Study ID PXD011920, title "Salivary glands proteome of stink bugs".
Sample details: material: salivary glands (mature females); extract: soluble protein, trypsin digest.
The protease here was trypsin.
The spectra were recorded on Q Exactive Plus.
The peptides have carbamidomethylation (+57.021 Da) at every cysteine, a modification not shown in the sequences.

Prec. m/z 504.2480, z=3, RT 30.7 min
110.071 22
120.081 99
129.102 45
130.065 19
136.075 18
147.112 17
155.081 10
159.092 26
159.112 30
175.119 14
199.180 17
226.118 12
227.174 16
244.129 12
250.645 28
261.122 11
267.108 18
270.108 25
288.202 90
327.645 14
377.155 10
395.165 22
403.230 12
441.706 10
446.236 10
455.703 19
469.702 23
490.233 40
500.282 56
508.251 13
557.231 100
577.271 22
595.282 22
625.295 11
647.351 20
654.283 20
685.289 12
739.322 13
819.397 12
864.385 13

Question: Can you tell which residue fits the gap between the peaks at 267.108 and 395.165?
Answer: The gap is 128.057, which matches glutamine (Q), residue mass 128.059.

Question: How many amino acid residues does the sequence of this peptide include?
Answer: 13 amino acid residues.

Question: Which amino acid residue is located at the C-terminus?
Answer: R (arginine).

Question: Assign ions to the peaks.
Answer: 175.12 y1 +R | 288.20 y2 +I | 403.23 y3 +D | 500.28 y4 +P | 250.65 y4^2+ | 647.35 y5 +F | 819.40 y7 +GD | 267.11 b2 +EH | 395.17 b3 +Q | 508.25 b4 +I | 595.28 b5 +S | 864.39 b8 +PGD | 377.16 b3-H2O | 577.27 b5-H2O | 155.08 internal PG | 270.11 internal PGD | 110.07 immonium H | 120.08 immonium F

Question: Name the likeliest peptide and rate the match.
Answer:
1) EHQISPGDFPDIR, probability 0.99

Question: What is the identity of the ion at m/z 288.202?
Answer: m/z: 288.202 | Ion: y2 | Description: the last 2 residues (IR), charge 1+

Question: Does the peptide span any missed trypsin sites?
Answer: None present.